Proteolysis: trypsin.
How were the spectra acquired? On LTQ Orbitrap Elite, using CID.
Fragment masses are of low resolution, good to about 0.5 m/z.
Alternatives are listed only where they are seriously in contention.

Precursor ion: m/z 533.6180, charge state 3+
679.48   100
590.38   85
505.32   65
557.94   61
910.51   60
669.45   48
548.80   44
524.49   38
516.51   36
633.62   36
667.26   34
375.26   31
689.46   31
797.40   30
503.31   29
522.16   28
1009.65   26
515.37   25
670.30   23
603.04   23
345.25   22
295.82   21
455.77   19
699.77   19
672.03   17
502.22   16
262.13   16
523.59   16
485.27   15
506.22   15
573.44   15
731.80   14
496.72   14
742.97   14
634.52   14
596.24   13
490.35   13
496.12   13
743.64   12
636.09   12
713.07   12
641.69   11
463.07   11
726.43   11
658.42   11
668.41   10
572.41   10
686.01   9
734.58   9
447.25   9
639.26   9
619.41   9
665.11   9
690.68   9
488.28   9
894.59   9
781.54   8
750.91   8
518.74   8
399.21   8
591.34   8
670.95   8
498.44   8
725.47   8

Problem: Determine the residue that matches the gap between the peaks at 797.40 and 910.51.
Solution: Between the peaks lies a gap of 113.11, matching leucine or isoleucine (L/I), for which the residue mass is 113.08.

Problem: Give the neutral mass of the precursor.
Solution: 1597.832 Da, the result of (m/z minus 1.00728) times 3.

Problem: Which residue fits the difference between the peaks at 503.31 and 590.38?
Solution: The distance between the peaks is 87.07, which fits the residue mass of serine (S), 87.03.

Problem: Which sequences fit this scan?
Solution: (pyro)-QLDEKEALVSQLSR
Match confidence: 99%

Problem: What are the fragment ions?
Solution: y2 = 262.13 | y5(2+) = 295.82 | y6(2+) = 345.25 | y3 = 375.26 | b7(2+) = 399.21 | b8(2+) = 455.77 | y4 = 503.31 | b9(2+) = 505.32 | b10(2+) = 548.80 | y5 = 590.38 | y5 M+1 = 591.34 | b12(2+) = 669.45 | y6 = 689.46 | b13(2+) = 713.07 | b6 = 726.43 | b7 = 797.40 | b8 = 910.51 | b9 = 1009.65

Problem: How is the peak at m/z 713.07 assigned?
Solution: The peak at m/z 713.07 belongs to b13(2+), i.e. the first 13 residues (QLDEKEALVSQLS), charge 2+.

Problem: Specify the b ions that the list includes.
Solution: b6, b7, b8, b9, b10, b12 and b13.